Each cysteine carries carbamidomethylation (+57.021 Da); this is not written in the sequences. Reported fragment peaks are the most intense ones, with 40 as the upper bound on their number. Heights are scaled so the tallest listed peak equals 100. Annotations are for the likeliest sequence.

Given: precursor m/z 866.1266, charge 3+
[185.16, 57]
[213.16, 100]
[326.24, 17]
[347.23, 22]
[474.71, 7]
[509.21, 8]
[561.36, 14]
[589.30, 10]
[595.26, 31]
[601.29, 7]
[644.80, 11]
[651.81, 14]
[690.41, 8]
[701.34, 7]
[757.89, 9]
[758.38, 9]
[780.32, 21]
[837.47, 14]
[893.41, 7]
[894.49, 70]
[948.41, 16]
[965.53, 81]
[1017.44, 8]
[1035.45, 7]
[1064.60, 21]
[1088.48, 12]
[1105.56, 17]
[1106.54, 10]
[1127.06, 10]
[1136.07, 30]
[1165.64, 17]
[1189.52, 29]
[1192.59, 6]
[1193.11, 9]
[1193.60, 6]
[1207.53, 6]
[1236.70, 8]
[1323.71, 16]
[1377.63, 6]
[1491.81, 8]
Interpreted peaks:
- y3, 347.23
- y5, 561.36
- y7, 837.47
- y8, 894.49
- y9, 965.53
- y10, 1064.60
- y11, 1165.64
- y13, 1323.71
- y15, 1491.81
- y23 2+, 1136.07
- b2, 213.16
- b3, 326.24
- b11, 1105.56
- y23-H2O 2+, 1127.06
- b16-H2O 2+, 757.89
- b16-NH3 2+, 758.38
- a2, 185.16
Peptide matches: {"VIIPDSAHGTNPASATVAGFETITVK": 0.99}
Elemental formula: C115H186N30O38
Share of listed intensity explained: 67%
Bond coverage: 11 of 25
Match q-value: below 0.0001
Residues the ladder does not order: V1-I2, P4-N11, P12-A13, S14-A15, F20-E21, T22-I23, T24-K26

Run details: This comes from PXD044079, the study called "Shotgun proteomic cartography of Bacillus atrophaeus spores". Organism: Bacillus atrophaeus ATCC 9372. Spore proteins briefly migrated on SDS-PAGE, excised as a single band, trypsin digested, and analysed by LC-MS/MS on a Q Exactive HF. Experimental condition: strain: ATCC 9372; material: spores; extract: SDS-PAGE single band, trypsin digest. Digestion: trypsin. The data come from Q Exactive HF.